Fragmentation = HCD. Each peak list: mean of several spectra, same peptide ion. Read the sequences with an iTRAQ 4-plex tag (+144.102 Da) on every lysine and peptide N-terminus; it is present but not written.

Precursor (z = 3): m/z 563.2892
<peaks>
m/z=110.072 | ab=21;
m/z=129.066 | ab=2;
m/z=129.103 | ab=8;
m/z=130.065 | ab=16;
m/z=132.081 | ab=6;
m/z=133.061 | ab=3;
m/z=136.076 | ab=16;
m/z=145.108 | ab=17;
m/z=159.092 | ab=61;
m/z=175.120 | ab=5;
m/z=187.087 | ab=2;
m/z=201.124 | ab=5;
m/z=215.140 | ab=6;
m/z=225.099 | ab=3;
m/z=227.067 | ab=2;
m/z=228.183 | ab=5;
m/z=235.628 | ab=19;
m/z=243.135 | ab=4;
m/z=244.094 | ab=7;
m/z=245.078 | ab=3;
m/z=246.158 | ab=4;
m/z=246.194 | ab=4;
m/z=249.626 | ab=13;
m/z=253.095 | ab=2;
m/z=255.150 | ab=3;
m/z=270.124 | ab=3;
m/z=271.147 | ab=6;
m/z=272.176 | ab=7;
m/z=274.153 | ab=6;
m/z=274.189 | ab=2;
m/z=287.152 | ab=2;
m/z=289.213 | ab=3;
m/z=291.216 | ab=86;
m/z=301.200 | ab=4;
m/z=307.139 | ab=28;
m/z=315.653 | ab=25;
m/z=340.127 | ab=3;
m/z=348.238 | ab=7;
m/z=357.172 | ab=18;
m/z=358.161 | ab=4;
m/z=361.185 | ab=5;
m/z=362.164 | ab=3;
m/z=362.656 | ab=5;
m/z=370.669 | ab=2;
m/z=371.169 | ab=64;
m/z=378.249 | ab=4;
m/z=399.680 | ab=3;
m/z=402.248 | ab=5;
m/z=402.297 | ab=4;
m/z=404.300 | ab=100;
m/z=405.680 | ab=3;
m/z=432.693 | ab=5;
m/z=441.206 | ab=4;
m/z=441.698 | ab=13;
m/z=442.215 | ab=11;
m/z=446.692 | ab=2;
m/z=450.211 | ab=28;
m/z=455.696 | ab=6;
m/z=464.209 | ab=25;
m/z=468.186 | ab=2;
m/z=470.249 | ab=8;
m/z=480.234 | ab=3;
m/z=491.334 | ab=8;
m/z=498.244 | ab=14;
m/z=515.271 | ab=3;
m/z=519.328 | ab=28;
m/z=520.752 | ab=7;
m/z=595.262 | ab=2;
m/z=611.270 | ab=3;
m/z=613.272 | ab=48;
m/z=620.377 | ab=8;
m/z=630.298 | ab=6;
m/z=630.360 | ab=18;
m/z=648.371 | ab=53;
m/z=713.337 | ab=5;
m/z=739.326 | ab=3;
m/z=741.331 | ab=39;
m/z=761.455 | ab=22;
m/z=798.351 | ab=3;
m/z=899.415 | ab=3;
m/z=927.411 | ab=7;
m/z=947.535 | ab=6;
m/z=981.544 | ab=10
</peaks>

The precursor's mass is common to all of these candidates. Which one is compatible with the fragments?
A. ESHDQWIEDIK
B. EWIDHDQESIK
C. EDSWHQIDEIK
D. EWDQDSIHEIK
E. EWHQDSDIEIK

Choose A, ESHDQWIEDIK.

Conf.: 99%
Ions assigned: y1 at 291.216, y2 at 404.300, y3 at 519.328, y4 at 648.371, y5 at 761.455, y6 at 947.535, b1 at 274.153, b2 at 361.185, b3 at 498.244, b3²⁺ at 249.626, b4 at 613.272, b4²⁺ at 307.139, b5 at 741.331, b5²⁺ at 371.169, b6 at 927.411, b6²⁺ at 464.209, b7²⁺ at 520.752, y1-NH3 at 274.189, y4-H2O at 630.360, b3-H2O at 480.234, b4-H2O at 595.262, b5-H2O²⁺ at 362.164, b5-NH3²⁺ at 362.656, b6-NH3²⁺ at 455.696, a1 at 246.158, a3 at 470.249, a5 at 713.337, a6 at 899.415, internal IE-CO at 215.140, internal SH at 225.099, internal ED-H2O at 227.067, internal IE at 243.135, internal DQ at 244.094, internal ED at 245.078, internal HD at 253.095, internal SHD at 340.127, internal IED at 358.161, internal SHDQ at 468.186, imm. H at 110.072, imm. W at 159.092, intact tag at 145.108